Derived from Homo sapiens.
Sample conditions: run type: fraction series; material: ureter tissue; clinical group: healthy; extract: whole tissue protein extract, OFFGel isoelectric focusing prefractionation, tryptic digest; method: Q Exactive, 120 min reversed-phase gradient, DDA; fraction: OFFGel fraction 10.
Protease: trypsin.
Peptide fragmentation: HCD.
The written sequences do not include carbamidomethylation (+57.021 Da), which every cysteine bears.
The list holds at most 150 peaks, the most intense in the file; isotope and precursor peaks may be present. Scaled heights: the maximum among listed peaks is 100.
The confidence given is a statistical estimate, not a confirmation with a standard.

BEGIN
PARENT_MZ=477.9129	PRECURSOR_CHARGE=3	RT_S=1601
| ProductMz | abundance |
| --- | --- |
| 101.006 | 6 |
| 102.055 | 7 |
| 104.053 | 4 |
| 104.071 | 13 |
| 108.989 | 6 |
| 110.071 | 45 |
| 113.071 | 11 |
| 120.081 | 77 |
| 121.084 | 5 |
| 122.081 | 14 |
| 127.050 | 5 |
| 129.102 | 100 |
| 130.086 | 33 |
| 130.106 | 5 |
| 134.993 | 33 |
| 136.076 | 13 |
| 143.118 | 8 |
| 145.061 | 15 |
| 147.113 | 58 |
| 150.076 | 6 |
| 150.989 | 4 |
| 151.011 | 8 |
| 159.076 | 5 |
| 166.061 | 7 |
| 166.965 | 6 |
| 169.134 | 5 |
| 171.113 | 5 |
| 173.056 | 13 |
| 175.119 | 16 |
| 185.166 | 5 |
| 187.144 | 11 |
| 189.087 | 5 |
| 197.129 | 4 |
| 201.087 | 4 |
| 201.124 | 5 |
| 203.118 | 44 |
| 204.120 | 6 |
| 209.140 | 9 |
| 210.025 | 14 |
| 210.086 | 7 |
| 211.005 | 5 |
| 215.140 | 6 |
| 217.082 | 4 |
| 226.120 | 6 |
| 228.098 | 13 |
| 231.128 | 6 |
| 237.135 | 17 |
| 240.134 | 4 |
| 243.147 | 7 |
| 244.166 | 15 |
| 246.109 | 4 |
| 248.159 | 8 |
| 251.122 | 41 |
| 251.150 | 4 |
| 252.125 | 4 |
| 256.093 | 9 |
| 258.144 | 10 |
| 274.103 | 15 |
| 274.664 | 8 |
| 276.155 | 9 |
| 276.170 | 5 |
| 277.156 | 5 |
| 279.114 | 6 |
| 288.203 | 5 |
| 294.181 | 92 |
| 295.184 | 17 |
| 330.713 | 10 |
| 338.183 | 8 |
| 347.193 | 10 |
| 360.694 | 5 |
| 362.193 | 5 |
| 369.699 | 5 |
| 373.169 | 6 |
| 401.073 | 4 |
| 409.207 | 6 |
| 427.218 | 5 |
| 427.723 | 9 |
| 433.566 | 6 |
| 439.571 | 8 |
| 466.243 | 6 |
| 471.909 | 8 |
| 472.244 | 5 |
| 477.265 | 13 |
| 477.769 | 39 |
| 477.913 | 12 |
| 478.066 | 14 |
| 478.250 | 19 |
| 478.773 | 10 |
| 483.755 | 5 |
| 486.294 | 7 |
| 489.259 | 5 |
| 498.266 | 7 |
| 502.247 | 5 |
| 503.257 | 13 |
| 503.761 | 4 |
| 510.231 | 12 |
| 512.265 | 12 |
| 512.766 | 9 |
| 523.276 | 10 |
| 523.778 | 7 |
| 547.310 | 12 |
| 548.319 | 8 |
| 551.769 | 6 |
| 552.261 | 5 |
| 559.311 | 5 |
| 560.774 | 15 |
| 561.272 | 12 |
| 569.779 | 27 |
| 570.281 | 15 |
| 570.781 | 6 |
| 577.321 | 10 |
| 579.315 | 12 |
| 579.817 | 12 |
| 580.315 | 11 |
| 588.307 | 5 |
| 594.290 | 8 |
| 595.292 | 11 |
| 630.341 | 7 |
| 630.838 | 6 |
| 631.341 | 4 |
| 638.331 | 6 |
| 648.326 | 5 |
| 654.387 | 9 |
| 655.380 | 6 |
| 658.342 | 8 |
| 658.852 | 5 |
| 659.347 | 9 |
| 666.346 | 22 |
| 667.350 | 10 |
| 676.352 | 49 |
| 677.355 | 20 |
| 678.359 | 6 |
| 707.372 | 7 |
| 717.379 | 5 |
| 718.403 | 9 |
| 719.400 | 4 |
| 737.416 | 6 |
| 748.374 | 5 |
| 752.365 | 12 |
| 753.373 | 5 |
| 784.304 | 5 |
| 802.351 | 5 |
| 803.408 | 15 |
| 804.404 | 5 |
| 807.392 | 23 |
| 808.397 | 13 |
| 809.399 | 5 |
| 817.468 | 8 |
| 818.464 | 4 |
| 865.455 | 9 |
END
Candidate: N[Deamidated]GTLNKHSGIDFK
ID confidence: secure, 99%
Modifications: deamidation on N1
Matched intensity: 46%
Source protein: Scaffold protein ILK (ILK, Q13418)
Taxon: Homo sapiens
Measured neutral mass: 1430.717 Da
Peak labels: imm(H) = 110.071, imm(F) = 120.081, imm(F)+i = 121.084, y1-H2O = 129.102, y1-NH3 = 130.086, y1-H2O+i = 130.106, a2 = 145.061, y1 = 147.113, b2 = 173.056, internal-SGI-H2O = 240.134, a3 = 246.109, b3-H2O = 256.093, internal-SGI = 258.144, b3 = 274.103, y2-H2O = 276.170, y2 = 294.181, y2+i = 295.184, internal-SGID = 373.169, y3 = 409.207, y12(3+) = 439.571, precursor-H2O(3+) = 471.909, precursor-H2O(3+)+i = 472.244, precursor(3+) = 477.913, precursor(3+)+i = 478.250, b10-H2O(2+) = 503.257, b10-H2O(2+)+i = 503.761, b10(2+) = 512.265, b10(2+)+i = 512.766, y9(2+) = 523.276, y9(2+)+i = 523.778, b11-H2O(2+) = 560.774, b11-H2O(2+)+i = 561.272, b11(2+) = 569.779, b11(2+)+i = 570.281, b11(2+)+2i = 570.781, y5 = 579.315, y10(2+) = 579.817, y10(2+)+i = 580.315, y11(2+) = 630.341, y11(2+)+i = 630.838, y11(2+)+2i = 631.341, y12(2+) = 658.852, y6 = 666.346, y6+i = 667.350, b7-H2O = 748.374, y7 = 803.408